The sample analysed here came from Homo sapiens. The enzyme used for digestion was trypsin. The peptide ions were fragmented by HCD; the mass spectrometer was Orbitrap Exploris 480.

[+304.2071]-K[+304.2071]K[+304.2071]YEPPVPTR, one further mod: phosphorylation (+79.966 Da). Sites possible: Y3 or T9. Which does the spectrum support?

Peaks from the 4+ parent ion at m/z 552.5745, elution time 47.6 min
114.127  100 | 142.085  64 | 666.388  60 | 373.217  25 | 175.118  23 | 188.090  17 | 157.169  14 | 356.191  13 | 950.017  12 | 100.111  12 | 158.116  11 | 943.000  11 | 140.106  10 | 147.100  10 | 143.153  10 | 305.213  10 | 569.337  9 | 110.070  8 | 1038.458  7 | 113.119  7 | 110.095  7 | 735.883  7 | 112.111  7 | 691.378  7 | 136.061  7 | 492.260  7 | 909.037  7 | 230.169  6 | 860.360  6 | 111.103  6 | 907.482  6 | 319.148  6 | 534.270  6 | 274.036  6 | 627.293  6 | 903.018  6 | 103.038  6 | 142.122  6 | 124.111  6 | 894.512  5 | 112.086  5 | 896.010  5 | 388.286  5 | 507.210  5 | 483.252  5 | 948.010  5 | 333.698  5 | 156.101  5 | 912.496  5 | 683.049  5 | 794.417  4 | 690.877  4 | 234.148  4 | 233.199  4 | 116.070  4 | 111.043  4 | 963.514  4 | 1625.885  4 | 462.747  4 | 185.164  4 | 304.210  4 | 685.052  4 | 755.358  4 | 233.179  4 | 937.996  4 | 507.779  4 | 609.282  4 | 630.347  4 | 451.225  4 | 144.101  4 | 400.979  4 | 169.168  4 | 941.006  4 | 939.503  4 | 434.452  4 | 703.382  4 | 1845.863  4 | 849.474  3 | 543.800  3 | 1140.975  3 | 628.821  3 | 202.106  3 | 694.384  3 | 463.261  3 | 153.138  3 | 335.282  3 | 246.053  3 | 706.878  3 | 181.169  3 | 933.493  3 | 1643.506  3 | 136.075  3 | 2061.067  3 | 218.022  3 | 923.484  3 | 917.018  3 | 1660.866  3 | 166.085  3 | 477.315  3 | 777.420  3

Fits Y3, not T9: y3 at 373.217, y5 at 569.337 and y6 at 666.388. site: Y3 | peptide: [+304.2071]-K[+304.2071]K[+304.2071]Y[+79.9663]EPPVPTR.

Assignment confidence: 0.99
Marked peaks:
- y1, 175.118
- y3, 373.217
- y5, 569.337
- y6, 666.388
- y6^2, 333.698
- y8, 1038.458
- y9^2, 735.883
- y3-17, 356.191
- y7-18, 777.420
- imm. R-17, 112.086
- imm. Y, 136.075
- whole tag, 305.213